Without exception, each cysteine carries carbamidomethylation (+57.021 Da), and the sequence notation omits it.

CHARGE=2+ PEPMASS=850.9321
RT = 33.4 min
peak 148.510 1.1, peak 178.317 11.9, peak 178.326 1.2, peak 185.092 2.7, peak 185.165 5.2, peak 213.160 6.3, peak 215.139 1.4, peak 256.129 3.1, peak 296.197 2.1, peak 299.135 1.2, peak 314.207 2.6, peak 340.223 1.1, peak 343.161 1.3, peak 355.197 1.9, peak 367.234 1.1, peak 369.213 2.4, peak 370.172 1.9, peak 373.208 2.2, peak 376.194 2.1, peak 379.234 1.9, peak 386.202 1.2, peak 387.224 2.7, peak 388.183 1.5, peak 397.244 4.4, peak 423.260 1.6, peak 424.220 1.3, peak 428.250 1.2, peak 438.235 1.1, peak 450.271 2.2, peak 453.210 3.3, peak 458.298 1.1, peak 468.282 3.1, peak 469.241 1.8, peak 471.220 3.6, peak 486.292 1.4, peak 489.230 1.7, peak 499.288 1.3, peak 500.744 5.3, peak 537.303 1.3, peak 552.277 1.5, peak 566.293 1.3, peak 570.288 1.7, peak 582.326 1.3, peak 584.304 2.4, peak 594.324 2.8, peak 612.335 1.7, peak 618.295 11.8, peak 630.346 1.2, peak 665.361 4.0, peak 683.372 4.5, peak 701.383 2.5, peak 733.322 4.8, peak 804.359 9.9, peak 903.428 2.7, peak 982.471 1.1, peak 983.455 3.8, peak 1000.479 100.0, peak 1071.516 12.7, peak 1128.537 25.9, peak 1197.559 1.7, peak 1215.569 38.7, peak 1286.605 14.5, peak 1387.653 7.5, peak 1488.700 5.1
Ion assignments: 185.165 -> a2; 213.160 -> b2; 215.139 -> int(LT); 296.197 -> b3-H2O; 314.207 -> b3; 376.194 -> y3; 387.224 -> int(LTTA); 397.244 -> b4-H2O; 458.298 -> a5; 468.282 -> b5-H2O; 486.292 -> b5; 500.744 -> y9²⁺; 612.335 -> b7-H2O; 618.295 -> y5; 630.346 -> b7; 683.372 -> b8-H2O; 701.383 -> b8; 733.322 -> y6; 804.359 -> y7; 903.428 -> y8; 982.471 -> y9-H2O; 983.455 -> y9-NH3; 1000.479 -> y9; 1071.516 -> y10; 1128.537 -> y11; 1197.559 -> y12-H2O; 1215.569 -> y12; 1286.605 -> y13; 1387.653 -> y14; 1488.700 -> y15
ID: VLTTASGAPVADNQNSR
Estimated confidence: near certain
PTMs: none; Chemical formula: C69H117N23O27; Theoretical neutral mass: 1699.8489 Da; Mass error: +0.4 ppm; Intensity explained: 80%; Residues whose order the peaks leave open: V1-L2, N13-Q14, N15-R17

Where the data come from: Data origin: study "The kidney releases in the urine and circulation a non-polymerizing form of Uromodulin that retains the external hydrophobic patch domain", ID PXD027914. For digestion, trypsin was used. Fragment ions were generated by HCD.